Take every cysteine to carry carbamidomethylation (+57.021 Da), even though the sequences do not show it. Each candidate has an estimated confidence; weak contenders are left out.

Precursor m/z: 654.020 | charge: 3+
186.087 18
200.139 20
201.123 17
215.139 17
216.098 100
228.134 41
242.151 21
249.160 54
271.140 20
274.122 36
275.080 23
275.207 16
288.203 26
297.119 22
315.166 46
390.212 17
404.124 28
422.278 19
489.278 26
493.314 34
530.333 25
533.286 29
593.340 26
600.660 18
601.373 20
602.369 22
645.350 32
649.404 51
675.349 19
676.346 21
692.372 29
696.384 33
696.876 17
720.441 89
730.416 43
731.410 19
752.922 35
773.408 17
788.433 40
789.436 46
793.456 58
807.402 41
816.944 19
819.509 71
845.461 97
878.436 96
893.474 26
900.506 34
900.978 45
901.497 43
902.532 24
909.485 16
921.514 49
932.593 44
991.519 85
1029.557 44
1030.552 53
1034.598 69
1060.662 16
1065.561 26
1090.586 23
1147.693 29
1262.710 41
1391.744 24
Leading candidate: [Carbamyl]-VQGGALEDSQLVAGVAFKK (confident, 99%)
Molecular formula: C86H142N24O28
Calculated mass: 1959.0425 Da
Bond coverage: 16 of 18
Source protein: T-complex protein 1 subunit eta (CCT7, Q99832)
Protein positions: 200-218
Taxon: Homo sapiens
Neutral mass: 1959.038 Da
Labelled peaks: 186.087 is int(GGA); 242.151 is int(GAL); 271.140 is b2; 275.207 is y2; 422.278 is y3; 493.314 is y4; 649.404 is y6; 696.384 is y13²⁺; 720.441 is y7; 752.922 is y14²⁺; 788.433 is y15²⁺; 816.944 is y16²⁺; 819.509 is y8; 845.461 is y17²⁺; 900.978 is y18-NH3²⁺; 909.485 is y18²⁺; 932.593 is y9; 1060.662 is y10; 1147.693 is y11; 1262.710 is y12; 1391.744 is y13
Probable second peptide in the scan: NLSELQDTSLQQLVSQR (3+, m/z 653.68): 228.134 is b2; 315.166 is b3; 390.212 is y3; 489.278 is y4; 730.416 is y6

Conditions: Sample origin: Homo sapiens. Recorded for this sample: run type: fraction series; material: cell lysate tryptic digest; method: 2D SCX-RP UHPLC-MS/MS, long gradients; fraction: SCX 20 mM salt step. The digestion used trypsin. The spectra were recorded with HCD fragmentation.